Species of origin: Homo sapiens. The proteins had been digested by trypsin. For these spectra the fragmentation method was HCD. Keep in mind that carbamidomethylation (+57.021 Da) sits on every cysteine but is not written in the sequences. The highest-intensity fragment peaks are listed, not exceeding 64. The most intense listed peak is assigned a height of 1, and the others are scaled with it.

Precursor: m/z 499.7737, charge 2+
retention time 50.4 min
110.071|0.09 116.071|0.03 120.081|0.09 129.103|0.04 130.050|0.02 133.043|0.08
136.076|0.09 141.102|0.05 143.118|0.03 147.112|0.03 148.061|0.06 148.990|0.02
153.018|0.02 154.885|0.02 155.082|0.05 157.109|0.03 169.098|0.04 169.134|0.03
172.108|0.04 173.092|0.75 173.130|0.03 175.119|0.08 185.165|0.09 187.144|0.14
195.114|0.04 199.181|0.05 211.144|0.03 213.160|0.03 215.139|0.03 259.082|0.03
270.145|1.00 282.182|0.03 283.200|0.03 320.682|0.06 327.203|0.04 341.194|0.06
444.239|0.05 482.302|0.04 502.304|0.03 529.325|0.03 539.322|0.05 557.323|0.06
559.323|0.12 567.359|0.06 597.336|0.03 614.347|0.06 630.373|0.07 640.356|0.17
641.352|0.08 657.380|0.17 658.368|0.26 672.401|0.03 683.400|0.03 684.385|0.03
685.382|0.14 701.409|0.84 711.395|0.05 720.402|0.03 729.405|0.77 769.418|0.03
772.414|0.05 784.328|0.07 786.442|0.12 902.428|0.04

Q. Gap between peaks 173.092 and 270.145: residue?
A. It works out to 97.053, which fits proline (P) (residue mass 97.053).

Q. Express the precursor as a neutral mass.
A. Computed: 997.533 Da. Method: (m/z − 1.00728) × 2.

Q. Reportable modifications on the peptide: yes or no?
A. No, none to report.

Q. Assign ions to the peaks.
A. 173.092 = y2 +PG | 270.145 = y3 +P | 444.239 = b3 +RWT | 557.323 = b4 +L | 658.368 = b5 +T | 729.405 = b6 +A | 155.082 = y2-H2O | 640.356 = b5-H2O | 320.682 = b5-H2O 2+ | 711.395 = b6-H2O | 529.325 = a4 | 630.373 = a5 | 701.409 = a6 | 141.102 = int. AP-CO | 169.098 = int. AP | 187.144 = int. TL-CO | 195.114 = int. PP | 215.139 = int. TL

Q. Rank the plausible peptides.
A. RWTLTAPPG
Conf.: secure, 99%

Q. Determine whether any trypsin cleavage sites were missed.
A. 1, C-terminal to R1.

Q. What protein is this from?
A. Mannan-binding lectin serine protease 2 (MASP2, O00187), residues 46 to 54.

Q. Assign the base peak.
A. The annotation at m/z 270.145 is y3, which stands for the last 3 residues (PPG), charge 1+.